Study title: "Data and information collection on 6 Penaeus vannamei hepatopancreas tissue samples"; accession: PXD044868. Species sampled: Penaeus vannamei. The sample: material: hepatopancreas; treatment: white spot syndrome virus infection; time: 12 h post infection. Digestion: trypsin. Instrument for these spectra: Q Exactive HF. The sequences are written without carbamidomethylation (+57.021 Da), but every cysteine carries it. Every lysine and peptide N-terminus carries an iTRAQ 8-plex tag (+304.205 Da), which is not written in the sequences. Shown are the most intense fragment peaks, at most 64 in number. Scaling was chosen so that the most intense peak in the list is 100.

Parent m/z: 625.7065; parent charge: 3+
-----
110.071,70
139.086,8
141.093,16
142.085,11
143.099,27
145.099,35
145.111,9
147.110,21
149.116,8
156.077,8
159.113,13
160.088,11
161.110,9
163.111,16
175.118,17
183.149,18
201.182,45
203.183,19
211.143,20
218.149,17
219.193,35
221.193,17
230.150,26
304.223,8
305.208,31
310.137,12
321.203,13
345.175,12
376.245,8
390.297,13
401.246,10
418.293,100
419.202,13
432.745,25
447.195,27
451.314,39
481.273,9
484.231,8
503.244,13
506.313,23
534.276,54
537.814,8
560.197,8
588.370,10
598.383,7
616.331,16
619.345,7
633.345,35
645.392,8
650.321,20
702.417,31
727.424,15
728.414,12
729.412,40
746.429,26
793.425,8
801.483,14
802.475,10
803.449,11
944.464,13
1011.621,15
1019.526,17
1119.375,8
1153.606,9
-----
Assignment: IPPDHPLVGGHK (prob. 99%)
Elemental formula: C72[13C]14H139N23[15N]2O21; Calculated mass: 1874.0988 Da; Cleavages seen: 9 of 11; Source protein: Coronin (C7M84_011876, A0A423T0V7); Organism: Penaeus vannamei; Precursor neutral mass: 1874.098 Da
Peaks accounted for:
mz,ion
110.07,imm(H)
310.14,internal PPD
390.30,a1
401.25,y5++
418.29,b1
432.75,b5++
447.20,internal PPDH
451.31,y1
481.27,b6++
506.31,y7++
537.81,b7++
588.37,y2
645.39,y3
702.42,y4
727.42,b4
729.41,y11++
801.48,y5
1011.62,y7